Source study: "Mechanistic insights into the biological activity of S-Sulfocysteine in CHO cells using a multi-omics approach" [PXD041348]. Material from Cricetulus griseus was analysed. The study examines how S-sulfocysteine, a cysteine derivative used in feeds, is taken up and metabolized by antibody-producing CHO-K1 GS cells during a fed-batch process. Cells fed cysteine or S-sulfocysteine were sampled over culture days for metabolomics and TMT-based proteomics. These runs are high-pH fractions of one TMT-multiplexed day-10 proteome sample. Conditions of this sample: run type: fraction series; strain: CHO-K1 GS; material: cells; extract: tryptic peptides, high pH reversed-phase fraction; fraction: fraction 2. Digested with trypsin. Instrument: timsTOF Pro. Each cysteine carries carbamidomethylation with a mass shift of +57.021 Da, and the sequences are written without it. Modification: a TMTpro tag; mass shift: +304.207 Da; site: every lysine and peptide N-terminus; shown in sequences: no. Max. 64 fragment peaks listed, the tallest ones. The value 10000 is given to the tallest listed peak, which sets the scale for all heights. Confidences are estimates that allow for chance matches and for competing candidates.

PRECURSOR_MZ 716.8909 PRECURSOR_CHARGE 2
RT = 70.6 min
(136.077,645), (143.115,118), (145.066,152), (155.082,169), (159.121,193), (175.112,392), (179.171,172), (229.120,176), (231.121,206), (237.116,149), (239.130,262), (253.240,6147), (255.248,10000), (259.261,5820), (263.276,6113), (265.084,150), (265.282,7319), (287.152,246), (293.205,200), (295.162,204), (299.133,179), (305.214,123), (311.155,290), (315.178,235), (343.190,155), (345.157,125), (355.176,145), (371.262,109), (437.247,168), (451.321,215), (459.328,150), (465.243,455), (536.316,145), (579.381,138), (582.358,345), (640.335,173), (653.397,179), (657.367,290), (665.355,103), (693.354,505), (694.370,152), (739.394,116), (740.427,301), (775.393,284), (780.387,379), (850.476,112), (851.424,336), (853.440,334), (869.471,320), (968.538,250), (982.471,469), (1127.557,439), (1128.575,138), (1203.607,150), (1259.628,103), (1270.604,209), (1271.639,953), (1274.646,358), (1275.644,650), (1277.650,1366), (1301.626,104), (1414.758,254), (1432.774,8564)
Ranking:
#1 CVESAMK, 90%
Mods: only the fixed ones | Theoretical neutral mass: 1431.7711 Da | Precursor neutral mass: 1431.767 Da
Ions assigned: 451.321 is y1, 582.358 is y2, 653.397 is y3, 740.427 is y4, 869.471 is y5, 968.538 is y6, 465.243 is b1, 693.354 is b3, 780.387 is b4, 851.424 is b5, 982.471 is b6, 437.247 is a1, 536.316 is a2, 665.355 is a3, 1432.774 is prec, 305.214 is tag ion